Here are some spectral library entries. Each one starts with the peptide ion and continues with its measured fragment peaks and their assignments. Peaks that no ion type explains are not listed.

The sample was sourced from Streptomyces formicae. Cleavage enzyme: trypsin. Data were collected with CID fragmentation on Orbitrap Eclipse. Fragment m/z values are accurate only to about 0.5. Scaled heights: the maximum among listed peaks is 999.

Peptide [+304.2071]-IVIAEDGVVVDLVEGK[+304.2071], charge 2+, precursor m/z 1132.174
(390.3 165) "a1+", (418.3 523) "b1+", (451.3 147) "y1+", (508.3 510) "y2+"
(509.3 132) "y2+ M+1", (517.4 620) "b2+", (518.4 169) "b2+ M+1", (630.4 516) "b3+"
(631.5 209) "b3+ M+1", (637.4 546) "y3+", (638.3 186) "y3+ M+1", (701.5 358) "b4+"
(702.5 145) "b4+ M+1", (736.4 319) "y4+", (737.5 137) "y4+ M+1", (830.5 298) "b5+"
(849.5 659) "y5+", (850.5 418) "y5+ M+1", (945.5 999) "b6+", (964.6 549) "y6+"
(965.6 432) "y6+ M+1", (1002.5 222) "b7+", (1063.6 573) "y7+", (1101.6 829) "b8+"
(1162.7 505) "y8+", (1200.7 533) "b9+", (1299.8 337) "b10+", (1318.7 766) "y10+"
(1414.8 375) "b11+", (1433.7 256) "y11+", (1527.8 145) "b12+", (1562.7 189) "y12+"
(1626.9 173) "b13+", (1633.9 326) "y13+", (1746.9 182) "y14+", (1846.0 152) "y15+"
Probability: 99%

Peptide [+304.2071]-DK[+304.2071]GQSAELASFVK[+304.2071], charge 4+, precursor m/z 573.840
(451.4 999) "y1+", (452.6 130) "y1+ M+1", (550.4 998) "y2+", (551.5 267) "y2+ M+1"
(662.8 232) "b7++", (697.5 113) "y3+", (719.4 96) "b8++", (754.9 97) "b9++"
(784.5 65) "y4+", (789.4 596) "b10-H2O++", (798.4 95) "b10++", (872.0 70) "b11++"
Probability: 98%

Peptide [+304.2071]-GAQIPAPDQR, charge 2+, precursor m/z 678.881
(286.2 58) "y2-NH3+", (303.2 656) "y2+", (362.2 35) "b1+", (433.2 51) "b2+"
(515.2 52) "y4+", (561.3 334) "b3+", (562.3 28) "b3+ M+1", (646.6 281) "a4+"
(657.3 56) "b4-NH3+", (666.4 48) "y6-NH3+", (669.8 97) "prec-H2O++", (683.4 133) "y6+"
(796.4 42) "y7+", (842.5 133) "b6+", (924.5 37) "y8+", (939.5 69) "b7+"
(995.5 32) "y9+", (1054.6 999) "b8+", (1055.6 126) "b8+ M+1", (1182.6 50) "b9+"
Probability: 99%

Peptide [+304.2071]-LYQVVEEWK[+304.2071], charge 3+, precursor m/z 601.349
(383.7 48) "y3++", (404.7 43) "b4++", (439.2 49) "y4-H2O++", (451.3 584) "y1+"
(452.4 93) "y1+ M+1", (454.3 374) "b5++", (518.8 281) "b6++", (583.3 999) "b7++"
(619.3 57) "y2-H2O+", (637.4 331) "y2+", (638.3 79) "y2+ M+1", (676.3 177) "b8++"
(709.3 46) "b3+", (748.4 69) "y3-H2O+", (766.3 57) "y3+", (808.5 83) "b4+"
(907.6 172) "b5+", (1036.5 51) "b6+", (1165.6 175) "b7+"
Probability: 99%

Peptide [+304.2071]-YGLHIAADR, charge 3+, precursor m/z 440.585
(175.1 84) "y1+", (341.6 172) "y6++", (343.2 91) "y3-H2O+", (361.1 75) "y3+"
(388.2 999) "b4++", (432.2 509) "y4+", (433.2 85) "y4+ M+1", (434.7 450) "prec-H2O+++"
(444.7 25) "b5++", (480.3 81) "b6++", (515.9 24) "b7++", (525.3 42) "b2+"
(545.3 423) "y5+", (546.2 70) "y5+ M+1", (564.3 92) "b8-H2O++", (573.5 309) "b8++"
(610.4 18) "a3+", (638.4 387) "b3+", (639.4 81) "b3+ M+1", (682.4 26) "y6+"
(775.4 46) "b4+"
Probability: 99%